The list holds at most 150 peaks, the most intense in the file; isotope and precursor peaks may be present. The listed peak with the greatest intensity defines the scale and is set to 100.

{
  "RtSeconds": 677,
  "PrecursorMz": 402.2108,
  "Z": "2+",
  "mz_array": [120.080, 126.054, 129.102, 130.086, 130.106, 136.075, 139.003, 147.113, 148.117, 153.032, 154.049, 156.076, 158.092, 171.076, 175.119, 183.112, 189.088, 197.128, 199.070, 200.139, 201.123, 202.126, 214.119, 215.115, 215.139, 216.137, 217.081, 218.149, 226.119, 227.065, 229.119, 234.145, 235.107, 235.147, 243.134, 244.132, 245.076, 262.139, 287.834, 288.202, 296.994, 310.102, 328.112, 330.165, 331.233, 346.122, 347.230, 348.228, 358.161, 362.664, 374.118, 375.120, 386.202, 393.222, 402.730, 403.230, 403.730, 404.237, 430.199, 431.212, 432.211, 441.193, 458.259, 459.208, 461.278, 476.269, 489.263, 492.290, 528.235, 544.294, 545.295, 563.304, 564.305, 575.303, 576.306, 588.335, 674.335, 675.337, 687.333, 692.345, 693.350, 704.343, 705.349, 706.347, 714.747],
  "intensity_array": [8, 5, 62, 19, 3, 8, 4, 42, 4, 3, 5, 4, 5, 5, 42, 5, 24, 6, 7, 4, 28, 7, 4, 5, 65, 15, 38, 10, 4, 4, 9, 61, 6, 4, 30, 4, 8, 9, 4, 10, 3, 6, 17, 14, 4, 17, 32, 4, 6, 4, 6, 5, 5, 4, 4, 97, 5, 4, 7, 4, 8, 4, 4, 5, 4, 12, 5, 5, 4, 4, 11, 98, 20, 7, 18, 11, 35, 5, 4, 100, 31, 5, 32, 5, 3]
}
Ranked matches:
#1 VEDELAK (60%)
#2 anything else (40%)
Observed mass: 802.407 Da
Peaks accounted for:
129.102	y1-H2O
130.086	y1-NH3
130.106	y1-H2O iso1
147.113	y1
148.117	y1 iso1
200.139	y2-H2O
201.123	a2
202.126	a2 iso1
218.149	y2
229.119	b2
331.233	y3
575.303	y5
704.343	y6

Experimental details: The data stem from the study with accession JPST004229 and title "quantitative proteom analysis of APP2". Material from Arabidopsis thaliana was analysed. Enzyme used for proteolysis: trypsin. Spectra were recorded on Orbitrap Exploris 480 using HCD fragmentation.